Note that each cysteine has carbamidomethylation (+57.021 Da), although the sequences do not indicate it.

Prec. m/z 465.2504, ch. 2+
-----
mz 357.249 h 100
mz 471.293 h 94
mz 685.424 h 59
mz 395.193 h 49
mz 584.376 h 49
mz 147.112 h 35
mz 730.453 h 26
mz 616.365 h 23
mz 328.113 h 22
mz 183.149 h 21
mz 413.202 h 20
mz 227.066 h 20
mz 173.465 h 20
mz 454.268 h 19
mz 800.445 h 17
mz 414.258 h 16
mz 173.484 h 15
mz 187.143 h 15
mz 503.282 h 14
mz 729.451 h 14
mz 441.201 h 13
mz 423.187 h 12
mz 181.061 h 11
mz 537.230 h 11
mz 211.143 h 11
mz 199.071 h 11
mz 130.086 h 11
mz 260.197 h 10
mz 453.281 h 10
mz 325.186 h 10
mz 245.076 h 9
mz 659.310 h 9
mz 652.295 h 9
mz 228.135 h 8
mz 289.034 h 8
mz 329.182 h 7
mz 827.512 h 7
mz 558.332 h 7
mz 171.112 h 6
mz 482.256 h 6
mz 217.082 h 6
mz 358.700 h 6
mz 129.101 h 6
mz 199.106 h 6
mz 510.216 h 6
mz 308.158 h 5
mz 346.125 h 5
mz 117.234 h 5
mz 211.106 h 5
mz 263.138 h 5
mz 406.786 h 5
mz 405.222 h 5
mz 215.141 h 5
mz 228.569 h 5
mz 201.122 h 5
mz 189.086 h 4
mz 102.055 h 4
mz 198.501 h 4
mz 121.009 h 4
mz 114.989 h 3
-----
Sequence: EDTLNPIK [confident, 99%]
Modified residues: none | Formula: C40H68N10O15 | Explained intensity: 62% | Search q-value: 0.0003 | Taxon: Schizosaccharomyces japonicus | Observed mass: 928.486 Da | Order not fixed by the main ion series: none
Fragment assignments: 147.112 y1; 260.197 y2; 357.249 y3; 471.293 y4; 584.376 y5; 685.424 y6; 800.445 y7; 245.076 b2; 346.125 b3; 129.101 y1-H2O; 130.086 y1-NH3; 453.281 y4-H2O; 454.268 y4-NH3; 227.066 b2-H2O; 328.113 b3-H2O; 441.201 b4-H2O; 652.295 b6-H2O; 102.055 a1; 217.082 a2; 183.149 internal PI-CO; 187.143 internal TL-CO; 211.143 internal PI; 215.141 internal TL; 228.135 internal LN; 325.186 internal LNP; 329.182 internal TLN

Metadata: Sample organism: Schizosaccharomyces japonicus. The sample: material: vegetative cells; genotype: Pab2-TurboID fusion; treatment: bait: Pab2-TurboID proximity labeling; extract: streptavidin enrichment of biotinylated proteins. Peptides were produced with trypsin as the protease. MS instrument: Orbitrap Fusion | fragmentation: HCD.